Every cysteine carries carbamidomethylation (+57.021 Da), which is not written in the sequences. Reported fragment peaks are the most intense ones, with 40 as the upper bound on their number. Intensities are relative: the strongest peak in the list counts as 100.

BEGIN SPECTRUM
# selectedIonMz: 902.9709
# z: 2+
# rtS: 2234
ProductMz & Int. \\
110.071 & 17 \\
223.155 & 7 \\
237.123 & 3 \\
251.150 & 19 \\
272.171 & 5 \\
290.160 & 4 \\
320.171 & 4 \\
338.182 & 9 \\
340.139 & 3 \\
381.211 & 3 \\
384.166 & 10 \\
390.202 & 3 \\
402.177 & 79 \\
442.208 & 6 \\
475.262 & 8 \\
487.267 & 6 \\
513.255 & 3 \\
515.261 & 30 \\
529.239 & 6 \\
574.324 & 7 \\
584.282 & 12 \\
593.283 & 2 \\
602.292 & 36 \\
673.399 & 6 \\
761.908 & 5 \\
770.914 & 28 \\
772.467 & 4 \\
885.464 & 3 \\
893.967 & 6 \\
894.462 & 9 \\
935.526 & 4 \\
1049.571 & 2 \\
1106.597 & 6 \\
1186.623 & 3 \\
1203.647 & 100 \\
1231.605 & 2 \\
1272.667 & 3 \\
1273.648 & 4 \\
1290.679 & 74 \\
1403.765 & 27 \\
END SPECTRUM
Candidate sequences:
1. TYHLSPGNYVVVAQTR - 0.99
Chemical formula: C81H125N23O24; Matched intensity: 94%; From protein: Calpain-13 (CAPN13, Q6MZZ7)
Assigned peaks:
immonium H	110.07
HL-CO internal	223.16
a2	237.12
HL internal	251.15
HLS-H2O internal	320.17
HLS internal	338.18
b3-H2O	384.17
b3	402.18
y4	475.26
a4	487.27
b4	515.26
y5	574.32
b5-H2O	584.28
b5	602.29
y6	673.40
y14-H2O²⁺	761.91
y14²⁺	770.91
y7	772.47
precursor-H2O²⁺	893.97
precursor-NH3²⁺	894.46
y8	935.53
y9	1049.57
y10	1106.60
y11-NH3	1186.62
y11	1203.65
b11	1231.61
y12-H2O	1272.67
y12-NH3	1273.65
y12	1290.68
y13	1403.77

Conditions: The sample was taken from Homo sapiens. Fragmentation | HCD.